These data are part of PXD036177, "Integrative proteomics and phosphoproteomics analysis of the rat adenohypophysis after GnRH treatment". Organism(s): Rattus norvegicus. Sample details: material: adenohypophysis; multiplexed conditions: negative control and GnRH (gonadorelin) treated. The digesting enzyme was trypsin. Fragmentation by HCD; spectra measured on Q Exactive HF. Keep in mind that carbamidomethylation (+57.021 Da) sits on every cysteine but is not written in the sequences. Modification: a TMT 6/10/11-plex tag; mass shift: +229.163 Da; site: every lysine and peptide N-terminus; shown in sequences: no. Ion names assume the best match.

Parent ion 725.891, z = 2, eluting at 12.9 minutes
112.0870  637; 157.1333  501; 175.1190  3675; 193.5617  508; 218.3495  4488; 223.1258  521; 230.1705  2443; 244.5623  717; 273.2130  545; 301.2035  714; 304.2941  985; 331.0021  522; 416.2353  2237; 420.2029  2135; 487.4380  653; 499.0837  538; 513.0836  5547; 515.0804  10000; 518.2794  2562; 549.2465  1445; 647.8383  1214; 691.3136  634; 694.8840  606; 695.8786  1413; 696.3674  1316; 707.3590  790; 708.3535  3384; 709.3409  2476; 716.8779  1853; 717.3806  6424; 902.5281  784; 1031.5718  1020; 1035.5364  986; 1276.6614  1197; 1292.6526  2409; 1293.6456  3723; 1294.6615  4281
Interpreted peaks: y1 = 175.12; y3 = 420.20; y4 = 549.25; y6 = 1035.54; y6++ = 518.28; b1 = 301.20; b2 = 416.24; b4 = 902.53; b5 = 1031.57; b7 = 1276.66; a1 = 273.21; p-H2O++ = 716.88; p-NH3++ = 717.38; imm. R-NH3 = 112.09; intact tag = 230.17
First choice: ADKEEMNR
Chance of being right: 95%
Modifications: only the fixed ones | Formula: C54[13C]8H105N15[15N]2O20S | Share of listed intensity explained: 38% | Cleavages seen: 5 of 7 | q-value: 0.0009 | Precursor neutral mass: 1449.767 Da | Order not shown by the fragments: K3-E4, M6-N7